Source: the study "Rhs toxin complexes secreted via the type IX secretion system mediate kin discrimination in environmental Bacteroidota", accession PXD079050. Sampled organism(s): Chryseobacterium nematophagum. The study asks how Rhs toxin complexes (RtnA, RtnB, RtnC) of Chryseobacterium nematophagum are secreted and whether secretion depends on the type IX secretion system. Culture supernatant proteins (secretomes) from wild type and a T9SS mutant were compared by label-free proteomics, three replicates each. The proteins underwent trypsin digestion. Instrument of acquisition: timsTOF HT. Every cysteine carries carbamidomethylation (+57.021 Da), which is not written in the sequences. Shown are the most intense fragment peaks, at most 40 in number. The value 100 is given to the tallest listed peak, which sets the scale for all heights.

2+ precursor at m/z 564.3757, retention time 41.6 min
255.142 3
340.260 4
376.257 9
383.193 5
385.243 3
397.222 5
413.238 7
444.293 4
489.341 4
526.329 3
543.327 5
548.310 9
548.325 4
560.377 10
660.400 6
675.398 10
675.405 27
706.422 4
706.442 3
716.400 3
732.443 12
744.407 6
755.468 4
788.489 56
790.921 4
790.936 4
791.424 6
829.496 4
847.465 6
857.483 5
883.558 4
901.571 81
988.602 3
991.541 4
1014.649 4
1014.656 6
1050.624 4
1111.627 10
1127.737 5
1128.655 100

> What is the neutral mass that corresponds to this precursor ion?
Applying (m/z − 1.00728) × 2 yields 1126.737 Da.

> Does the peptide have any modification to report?
No modifications to list.

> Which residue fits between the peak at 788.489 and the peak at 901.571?
Peak-to-peak difference 113.082; matches leucine or isoleucine (L/I), residue mass 113.084.

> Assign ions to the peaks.
340.260: b3
376.257: y3
413.238: internal IIDA
489.341: y4
560.377: y5
675.405: y6
788.489: y7
883.558: y8-H2O
901.571: y8
1014.656: y9
1127.737: prec

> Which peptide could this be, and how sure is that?
IIIIDAITKK
Match confidence: 0.99
Alternative assignments: none close

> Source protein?
prolyl oligopeptidase (D1632_01215, A0A3M7LGG9), residues 170 to 179.

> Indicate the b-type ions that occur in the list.
b3.

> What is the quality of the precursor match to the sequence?
Using the theoretical m/z of 564.3735, one obtains an error of +3.8 ppm.